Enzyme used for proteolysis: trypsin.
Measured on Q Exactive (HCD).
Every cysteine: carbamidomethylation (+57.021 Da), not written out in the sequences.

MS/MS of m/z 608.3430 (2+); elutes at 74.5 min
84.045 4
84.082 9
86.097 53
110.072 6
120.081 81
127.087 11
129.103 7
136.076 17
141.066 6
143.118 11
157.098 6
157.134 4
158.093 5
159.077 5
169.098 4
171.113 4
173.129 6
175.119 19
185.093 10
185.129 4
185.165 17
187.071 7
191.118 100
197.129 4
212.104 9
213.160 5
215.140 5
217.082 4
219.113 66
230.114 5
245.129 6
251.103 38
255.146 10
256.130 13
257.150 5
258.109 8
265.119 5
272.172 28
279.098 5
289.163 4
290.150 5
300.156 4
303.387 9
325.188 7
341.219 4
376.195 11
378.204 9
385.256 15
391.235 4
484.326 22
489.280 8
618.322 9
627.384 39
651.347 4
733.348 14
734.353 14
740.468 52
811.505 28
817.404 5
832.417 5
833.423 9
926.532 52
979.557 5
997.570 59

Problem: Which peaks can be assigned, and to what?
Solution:
- y1+, 175.12
- y2+, 272.17
- y3+, 385.26
- y4+, 484.33
- y5+, 627.38
- y6+, 740.47
- y7+, 811.51
- y8+, 926.53
- y9+, 997.57
- b2+, 219.11
- b3+, 290.15
- y1-NH3+, 158.09
- y2-NH3+, 255.15
- y9-H2O+, 979.56
- a2+, 191.12
- int. AL-CO, 157.13
- int. AD-CO, 159.08
- int. AL, 185.13
- int. VI-CO, 185.17
- int. AD, 187.07
- int. VI, 213.16
- int. LE(+14.02), 257.15
- int. ADA, 258.11
- int. DAL, 300.16
- imm L/I, 86.10
- imm F, 120.08

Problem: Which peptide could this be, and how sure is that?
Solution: AFADALE(+14.02)VIPR
Assignment confidence: probable, 90%

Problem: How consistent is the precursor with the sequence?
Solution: Taking 608.3402 as the calculated m/z, the error equals +4.5 ppm.

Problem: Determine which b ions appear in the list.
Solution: b2 and b3.